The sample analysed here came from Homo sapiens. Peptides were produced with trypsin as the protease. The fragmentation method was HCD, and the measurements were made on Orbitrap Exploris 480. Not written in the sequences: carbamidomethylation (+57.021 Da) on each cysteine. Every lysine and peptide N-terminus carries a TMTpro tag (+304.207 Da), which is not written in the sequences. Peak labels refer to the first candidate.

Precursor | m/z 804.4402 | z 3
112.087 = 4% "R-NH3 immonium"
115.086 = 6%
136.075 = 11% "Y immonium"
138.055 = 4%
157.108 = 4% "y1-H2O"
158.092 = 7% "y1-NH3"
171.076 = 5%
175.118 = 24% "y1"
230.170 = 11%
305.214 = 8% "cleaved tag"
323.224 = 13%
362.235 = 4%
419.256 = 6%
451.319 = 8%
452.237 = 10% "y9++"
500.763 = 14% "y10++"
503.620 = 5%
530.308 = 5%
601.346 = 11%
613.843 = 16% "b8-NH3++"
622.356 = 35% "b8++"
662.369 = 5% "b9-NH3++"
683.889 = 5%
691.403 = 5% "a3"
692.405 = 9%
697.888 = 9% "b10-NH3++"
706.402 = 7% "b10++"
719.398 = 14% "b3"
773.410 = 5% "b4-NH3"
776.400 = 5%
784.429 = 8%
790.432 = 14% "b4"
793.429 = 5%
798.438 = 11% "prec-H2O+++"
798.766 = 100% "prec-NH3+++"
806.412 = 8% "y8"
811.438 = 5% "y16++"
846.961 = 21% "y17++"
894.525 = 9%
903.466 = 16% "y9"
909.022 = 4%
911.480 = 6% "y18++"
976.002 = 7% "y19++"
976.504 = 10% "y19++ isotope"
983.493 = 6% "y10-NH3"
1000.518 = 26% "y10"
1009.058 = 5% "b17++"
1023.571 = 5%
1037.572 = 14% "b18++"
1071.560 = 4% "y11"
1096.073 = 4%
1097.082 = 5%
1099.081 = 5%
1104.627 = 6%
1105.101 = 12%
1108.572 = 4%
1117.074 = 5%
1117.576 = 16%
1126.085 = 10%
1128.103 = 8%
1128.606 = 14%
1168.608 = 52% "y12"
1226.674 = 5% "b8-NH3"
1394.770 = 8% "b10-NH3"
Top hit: REEAPSLRPAPPPISGGGYR, 0.99
Mods: only the fixed ones; Formula: C100[13C]7H172N30[15N]2O31; Theoretical neutral mass: 2410.3042 Da; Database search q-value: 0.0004; Source protein: Fibrinogen beta chain (FGB, P02675); Measured neutral mass: 2410.299 Da; Residues the ladder does not order: P5-R8, P13-G17